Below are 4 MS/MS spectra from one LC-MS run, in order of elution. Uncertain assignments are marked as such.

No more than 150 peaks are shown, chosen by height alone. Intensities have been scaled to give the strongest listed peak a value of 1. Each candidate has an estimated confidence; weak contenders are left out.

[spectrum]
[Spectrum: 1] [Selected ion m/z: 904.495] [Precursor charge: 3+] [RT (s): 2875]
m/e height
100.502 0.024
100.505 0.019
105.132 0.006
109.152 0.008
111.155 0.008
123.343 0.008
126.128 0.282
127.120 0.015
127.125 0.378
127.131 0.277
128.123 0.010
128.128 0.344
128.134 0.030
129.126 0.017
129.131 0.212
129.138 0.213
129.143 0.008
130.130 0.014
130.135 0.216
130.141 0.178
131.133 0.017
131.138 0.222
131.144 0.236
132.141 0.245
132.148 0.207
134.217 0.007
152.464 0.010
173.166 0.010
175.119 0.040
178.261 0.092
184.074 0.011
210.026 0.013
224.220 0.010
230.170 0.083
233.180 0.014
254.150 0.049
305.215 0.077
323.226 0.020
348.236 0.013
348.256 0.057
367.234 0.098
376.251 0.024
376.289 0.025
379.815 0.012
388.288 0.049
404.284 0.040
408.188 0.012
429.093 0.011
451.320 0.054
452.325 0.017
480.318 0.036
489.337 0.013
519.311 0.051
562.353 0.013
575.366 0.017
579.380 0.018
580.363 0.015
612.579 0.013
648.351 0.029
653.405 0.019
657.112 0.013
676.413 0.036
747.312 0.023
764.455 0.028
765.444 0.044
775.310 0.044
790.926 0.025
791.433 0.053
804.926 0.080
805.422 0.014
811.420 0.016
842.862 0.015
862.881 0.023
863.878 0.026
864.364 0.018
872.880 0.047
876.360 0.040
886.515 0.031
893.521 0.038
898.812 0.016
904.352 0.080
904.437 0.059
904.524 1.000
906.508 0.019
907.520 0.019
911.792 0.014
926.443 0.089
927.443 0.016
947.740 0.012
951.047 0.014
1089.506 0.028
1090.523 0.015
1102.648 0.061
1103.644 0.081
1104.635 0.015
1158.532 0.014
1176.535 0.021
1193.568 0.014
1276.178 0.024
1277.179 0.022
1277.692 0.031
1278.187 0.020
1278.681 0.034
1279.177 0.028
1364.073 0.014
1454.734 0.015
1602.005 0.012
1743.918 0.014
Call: (+304.21)-VDEYDYSK(+304.21)PIQGQ(+0.98)QK(+304.21)
ID confidence: tentative
Alternative assignments: (+304.21)-VDEYDYSK(+304.21)PIQGQQ(+0.98)K(+304.21) - speculative; (+304.21)-VDEYDYSK(+304.21)PIQ(+0.98)GQQK(+304.21) - speculative
The fragments leave the site open.
Protein match: Succinate dehydrogenase [ubiquinone] flavoprotein subunit, mitochondrial (Sdha, Q8K2B3)
Explained peaks for the leading candidate: [(451.320, "y1+"), (579.380, "y2+"), (765.444, "y4+"), (1103.644, "y7+"), (893.521, "y10++"), (404.284, "b1+"), (519.311, "b2+"), (648.351, "b3+"), (811.420, "b4+"), (926.443, "b5+"), (1089.506, "b6+"), (1176.535, "b7+"), (804.926, "b8++"), (562.353, "y2-NH3+"), (1158.532, "b7-H2O+"), (376.289, "a1+"), (898.812, "prec-NH3+++"), (305.215, "cleaved tag"), (126.128, "tag reporter"), (127.120, "tag reporter"), (127.125, "tag reporter"), (127.131, "tag reporter"), (128.123, "tag reporter"), (128.128, "tag reporter"), (128.134, "tag reporter"), (129.126, "tag reporter"), (129.131, "tag reporter"), (129.138, "tag reporter"), (129.143, "tag reporter"), (130.130, "tag reporter"), (130.135, "tag reporter"), (130.141, "tag reporter"), (131.133, "tag reporter"), (131.138, "tag reporter"), (131.144, "tag reporter"), (132.141, "tag reporter"), (132.148, "tag reporter"), (452.325, "y1+ iso1"), (805.422, "b8++ iso1"), (927.443, "b5+ iso1")]

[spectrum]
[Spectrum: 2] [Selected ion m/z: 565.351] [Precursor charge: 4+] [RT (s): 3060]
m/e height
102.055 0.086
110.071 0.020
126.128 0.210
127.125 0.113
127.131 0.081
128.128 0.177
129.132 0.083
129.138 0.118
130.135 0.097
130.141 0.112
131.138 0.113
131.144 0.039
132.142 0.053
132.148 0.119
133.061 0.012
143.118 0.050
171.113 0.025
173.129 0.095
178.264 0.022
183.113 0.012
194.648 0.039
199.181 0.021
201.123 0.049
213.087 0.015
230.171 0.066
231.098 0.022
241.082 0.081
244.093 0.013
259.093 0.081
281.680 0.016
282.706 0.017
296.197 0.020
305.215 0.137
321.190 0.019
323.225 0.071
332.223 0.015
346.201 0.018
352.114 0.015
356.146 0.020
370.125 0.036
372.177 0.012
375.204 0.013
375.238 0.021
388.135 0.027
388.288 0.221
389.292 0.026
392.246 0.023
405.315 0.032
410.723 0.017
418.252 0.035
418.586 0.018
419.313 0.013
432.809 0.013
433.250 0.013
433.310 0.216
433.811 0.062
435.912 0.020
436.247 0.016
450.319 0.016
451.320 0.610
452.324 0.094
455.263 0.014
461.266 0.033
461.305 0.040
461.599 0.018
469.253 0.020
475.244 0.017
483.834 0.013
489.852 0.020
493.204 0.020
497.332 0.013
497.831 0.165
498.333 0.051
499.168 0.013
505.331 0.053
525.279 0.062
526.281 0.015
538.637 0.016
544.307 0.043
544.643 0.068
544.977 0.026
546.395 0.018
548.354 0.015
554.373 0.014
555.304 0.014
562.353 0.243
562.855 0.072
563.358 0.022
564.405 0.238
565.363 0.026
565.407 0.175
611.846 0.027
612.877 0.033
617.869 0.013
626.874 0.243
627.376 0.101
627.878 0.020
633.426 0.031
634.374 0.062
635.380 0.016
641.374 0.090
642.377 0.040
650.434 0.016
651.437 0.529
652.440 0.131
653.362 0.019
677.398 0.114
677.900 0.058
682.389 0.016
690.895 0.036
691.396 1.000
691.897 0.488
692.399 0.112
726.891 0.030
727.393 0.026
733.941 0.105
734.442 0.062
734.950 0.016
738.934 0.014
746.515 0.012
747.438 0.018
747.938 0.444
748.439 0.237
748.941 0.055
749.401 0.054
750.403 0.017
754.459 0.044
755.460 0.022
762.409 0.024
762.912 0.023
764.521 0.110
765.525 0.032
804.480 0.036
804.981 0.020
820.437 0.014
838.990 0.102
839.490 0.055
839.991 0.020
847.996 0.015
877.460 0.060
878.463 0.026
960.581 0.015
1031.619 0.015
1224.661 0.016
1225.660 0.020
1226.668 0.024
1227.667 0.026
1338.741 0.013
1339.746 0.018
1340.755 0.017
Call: (+304.21)-KK(+304.21)EEEELISLK(+304.21)
ID confidence: good
Alternative assignments: K(+304.21)K(+304.21)EEEELISLK(+304.21) - speculative
The fragments leave the site open.
Formula: C83[13C]21H179N17[15N]6O30
Calculated mass: 2257.3715 Da
Backbone bonds with an ion: 9 of 10
Protein match: Troponin T, cardiac muscle (Tnnt2, P50752)
Order not shown by the fragments: K2-E3
Explained peaks for the leading candidate: [(451.320, "y1+"), (282.706, "y2++"), (651.437, "y3+"), (764.521, "y4+"), (433.310, "b1+"), (497.831, "b3++"), (332.223, "b3+++"), (562.353, "b4++"), (375.238, "b4+++"), (626.874, "b5++"), (418.252, "b5+++"), (691.396, "b6++"), (461.266, "b6+++"), (747.938, "b7++"), (804.480, "b8++"), (847.996, "b9++"), (546.395, "y2-H2O+"), (633.426, "y3-H2O+"), (746.515, "y4-H2O+"), (617.869, "b5-H2O++"), (682.389, "b6-H2O++"), (738.934, "b7-H2O++"), (838.990, "b9-H2O++"), (405.315, "a1+"), (173.129, "internal-IS-CO"), (183.113, "internal-IS-H2O"), (201.123, "internal-IS"), (231.098, "internal-EE-CO"), (241.082, "internal-EE-H2O"), (259.093, "internal-EE"), (370.125, "internal-EEE-H2O"), (372.177, "internal-EEL"), (388.135, "internal-EEE"), (820.437, "internal-K(+304.21)EEE"), (102.055, "imm(E)"), (305.215, "cleaved tag"), (126.128, "tag reporter"), (127.125, "tag reporter"), (127.131, "tag reporter"), (128.128, "tag reporter"), (129.132, "tag reporter"), (129.138, "tag reporter"), (130.135, "tag reporter"), (130.141, "tag reporter"), (131.138, "tag reporter"), (131.144, "tag reporter"), (132.142, "tag reporter"), (132.148, "tag reporter"), (418.586, "b5+++ iso1"), (452.324, "y1+ iso1"), (461.599, "b6+++ iso1"), (498.333, "b3++ iso1"), (562.855, "b4++ iso1"), (563.358, "b4++ iso2"), (627.376, "b5++ iso1"), (627.878, "b5++ iso2"), (652.440, "y3+ iso1"), (691.897, "b6++ iso1"), (692.399, "b6++ iso2"), (748.439, "b7++ iso1"), (748.941, "b7++ iso2"), (765.525, "y4+ iso1"), (804.981, "b8++ iso1"), (839.490, "b9-H2O++ iso1"), (839.991, "b9-H2O++ iso2")]

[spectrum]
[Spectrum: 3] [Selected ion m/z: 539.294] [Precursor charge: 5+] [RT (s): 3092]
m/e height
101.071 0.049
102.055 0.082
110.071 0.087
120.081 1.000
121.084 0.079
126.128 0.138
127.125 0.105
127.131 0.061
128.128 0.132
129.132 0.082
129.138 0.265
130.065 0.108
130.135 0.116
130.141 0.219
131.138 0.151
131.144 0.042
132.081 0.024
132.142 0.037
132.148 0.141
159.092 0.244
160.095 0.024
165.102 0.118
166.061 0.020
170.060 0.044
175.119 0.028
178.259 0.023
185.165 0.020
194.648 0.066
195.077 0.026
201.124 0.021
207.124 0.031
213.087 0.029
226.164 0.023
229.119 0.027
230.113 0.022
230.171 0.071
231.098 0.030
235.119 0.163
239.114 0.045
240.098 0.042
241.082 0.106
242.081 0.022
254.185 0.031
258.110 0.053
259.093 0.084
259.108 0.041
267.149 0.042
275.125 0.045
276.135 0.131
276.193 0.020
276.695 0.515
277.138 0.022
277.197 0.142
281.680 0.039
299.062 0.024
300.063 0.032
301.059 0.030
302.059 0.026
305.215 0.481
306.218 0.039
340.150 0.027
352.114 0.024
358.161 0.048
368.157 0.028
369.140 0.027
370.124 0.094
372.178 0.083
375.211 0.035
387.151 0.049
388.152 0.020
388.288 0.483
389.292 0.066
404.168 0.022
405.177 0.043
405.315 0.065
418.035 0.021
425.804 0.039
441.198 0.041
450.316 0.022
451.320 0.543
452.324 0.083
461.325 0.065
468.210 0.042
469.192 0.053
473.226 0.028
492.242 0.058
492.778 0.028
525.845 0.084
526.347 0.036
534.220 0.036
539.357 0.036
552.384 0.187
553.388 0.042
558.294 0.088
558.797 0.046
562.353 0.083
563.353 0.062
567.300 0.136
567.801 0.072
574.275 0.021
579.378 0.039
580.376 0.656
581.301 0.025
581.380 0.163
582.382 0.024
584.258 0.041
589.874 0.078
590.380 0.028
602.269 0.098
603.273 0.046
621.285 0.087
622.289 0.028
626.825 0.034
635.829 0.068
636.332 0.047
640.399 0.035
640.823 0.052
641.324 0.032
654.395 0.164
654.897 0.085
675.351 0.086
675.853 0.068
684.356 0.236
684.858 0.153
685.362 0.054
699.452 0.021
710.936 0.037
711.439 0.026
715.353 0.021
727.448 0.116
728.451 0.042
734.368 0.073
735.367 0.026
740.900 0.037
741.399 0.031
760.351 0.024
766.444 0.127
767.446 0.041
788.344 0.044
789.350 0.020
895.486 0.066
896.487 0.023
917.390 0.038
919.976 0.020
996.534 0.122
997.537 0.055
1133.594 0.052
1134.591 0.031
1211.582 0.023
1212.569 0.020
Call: K(+304.21)FFQEEVIPHHTEWEK(+304.21)
ID confidence: firm
Formula: C114[13C]14H188N26[15N]4O33
Calculated mass: 2691.4306 Da
Backbone bonds with an ion: 11 of 15
Protein match: Long-chain specific acyl-CoA dehydrogenase, mitochondrial (Acadl, P51174)
Order not shown by the fragments: K1-F2, Q4-E5, E6-V7, W14-E15
Explained peaks: [(451.320, "y1+"), (226.164, "y1++"), (766.444, "y3+"), (895.486, "y4+"), (996.534, "y5+"), (1133.594, "y6+"), (567.300, "y6++"), (635.829, "y7++"), (684.356, "y8++"), (740.900, "y9++"), (580.376, "b2+"), (727.448, "b3+"), (492.778, "b5++"), (562.353, "y2-H2O+"), (281.680, "y2-H2O++"), (375.211, "y3-NH3++"), (558.294, "y6-H2O++"), (626.825, "y7-H2O++"), (675.351, "y8-H2O++"), (405.315, "a1+"), (552.384, "a2+"), (699.452, "a3+"), (201.124, "internal-EV-CO"), (207.124, "internal-PH-CO"), (213.087, "internal-TE-H2O"), (229.119, "internal-EV"), (230.113, "internal-QE-CO"), (231.098, "internal-TE"), (235.119, "internal-PH"), (239.114, "internal-HT"), (240.098, "internal-QE-H2O"), (241.082, "internal-EE-H2O"), (258.110, "internal-QE"), (259.093, "internal-EE"), (275.125, "internal-HH"), (276.135, "internal-FQ"), (340.150, "internal-EEV-H2O"), (358.161, "internal-EEV"), (368.157, "internal-HTE"), (369.140, "internal-QEE-H2O"), (372.178, "internal-PHH"), (387.151, "internal-QEE"), (405.177, "internal-FQE"), (473.226, "internal-PHHT"), (534.220, "internal-FQEE"), (602.269, "internal-PHHTE"), (788.344, "internal-PHHTEW"), (101.071, "imm(Q)"), (102.055, "imm(E)"), (110.071, "imm(H)"), (120.081, "imm(F)"), (159.092, "imm(W)"), (305.215, "cleaved tag"), (126.128, "tag reporter"), (127.125, "tag reporter"), (127.131, "tag reporter"), (128.128, "tag reporter"), (129.132, "tag reporter"), (129.138, "tag reporter"), (130.135, "tag reporter"), (130.141, "tag reporter"), (131.138, "tag reporter"), (131.144, "tag reporter"), (132.142, "tag reporter"), (132.148, "tag reporter"), (121.084, "imm(F) iso1"), (160.095, "imm(W) iso1"), (277.138, "internal-FQ iso1"), (306.218, "cleaved tag iso1"), (388.152, "internal-QEE iso1"), (452.324, "y1+ iso1"), (553.388, "a2+ iso1"), (558.797, "y6-H2O++ iso1"), (563.353, "y2-H2O+ iso1"), (567.801, "y6++ iso1"), (581.380, "b2+ iso1"), (582.382, "b2+ iso2"), (603.273, "internal-PHHTE iso1"), (636.332, "y7++ iso1"), (675.853, "y8-H2O++ iso1"), (684.858, "y8++ iso1"), (685.362, "y8++ iso2"), (728.451, "b3+ iso1"), (741.399, "y9++ iso1"), (767.446, "y3+ iso1"), (789.350, "internal-PHHTEW iso1"), (896.487, "y4+ iso1"), (997.537, "y5+ iso1"), (1134.591, "y6+ iso1")]

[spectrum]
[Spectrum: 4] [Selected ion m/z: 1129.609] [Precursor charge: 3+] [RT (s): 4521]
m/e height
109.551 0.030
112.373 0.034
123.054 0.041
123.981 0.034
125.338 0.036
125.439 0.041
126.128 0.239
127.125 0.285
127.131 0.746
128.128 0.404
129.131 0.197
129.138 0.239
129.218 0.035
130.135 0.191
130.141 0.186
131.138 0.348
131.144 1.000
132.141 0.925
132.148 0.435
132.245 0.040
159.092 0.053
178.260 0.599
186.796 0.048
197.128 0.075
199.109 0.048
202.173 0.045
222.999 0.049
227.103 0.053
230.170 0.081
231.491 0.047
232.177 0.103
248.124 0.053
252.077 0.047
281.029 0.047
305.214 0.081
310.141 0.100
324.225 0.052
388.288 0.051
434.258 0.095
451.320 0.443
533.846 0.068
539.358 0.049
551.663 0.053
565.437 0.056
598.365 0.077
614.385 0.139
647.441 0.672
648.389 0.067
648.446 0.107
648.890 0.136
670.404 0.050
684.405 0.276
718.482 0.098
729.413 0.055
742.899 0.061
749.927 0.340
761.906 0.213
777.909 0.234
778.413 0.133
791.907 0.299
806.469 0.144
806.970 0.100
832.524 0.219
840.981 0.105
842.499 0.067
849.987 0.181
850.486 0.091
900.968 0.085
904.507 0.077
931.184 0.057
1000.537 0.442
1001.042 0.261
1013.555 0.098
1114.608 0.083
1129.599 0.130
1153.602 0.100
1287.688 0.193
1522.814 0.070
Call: (+304.21)-EVTK(+304.21)ETAMLSWDVPENDGGAPVK(+304.21) at M+1
ID confidence: firm
Formula: C131[13C]21H244N30[15N]6O47S
Calculated mass: 3384.8057 Da
Backbone bonds with an ion: 14 of 22
Protein match: Titin (Ttn, A2ASS6)
Order not shown by the fragments: V2-K4, W11-D12, P14-D17, P21-V22
Explained peaks: [(451.320, "y1+"), (647.441, "y3+"), (324.225, "y3++"), (718.482, "y4+"), (832.524, "y6+"), (1287.688, "y10+"), (434.258, "b1+"), (533.846, "b4++"), (598.365, "b5++"), (648.890, "b6++"), (684.405, "b7++"), (749.927, "b8++"), (806.469, "b9++"), (849.987, "b10++"), (1000.537, "b12++"), (840.981, "b10-H2O++"), (197.128, "internal-VP"), (199.109, "internal-PE-CO"), (227.103, "internal-PE"), (159.092, "imm(W)"), (305.214, "cleaved tag"), (126.128, "tag reporter"), (127.125, "tag reporter"), (127.131, "tag reporter"), (128.128, "tag reporter"), (129.131, "tag reporter"), (129.138, "tag reporter"), (130.135, "tag reporter"), (130.141, "tag reporter"), (131.138, "tag reporter"), (131.144, "tag reporter"), (132.141, "tag reporter"), (132.148, "tag reporter"), (648.446, "y3+ iso1"), (806.970, "b9++ iso1"), (850.486, "b10++ iso1"), (1001.042, "b12++ iso1")]

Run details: Source organism: Mus musculus. Conditions of this sample: material: heart. Digested with trypsin. The mass spectrometer used was Orbitrap Fusion Lumos, with HCD as the fragmentation method.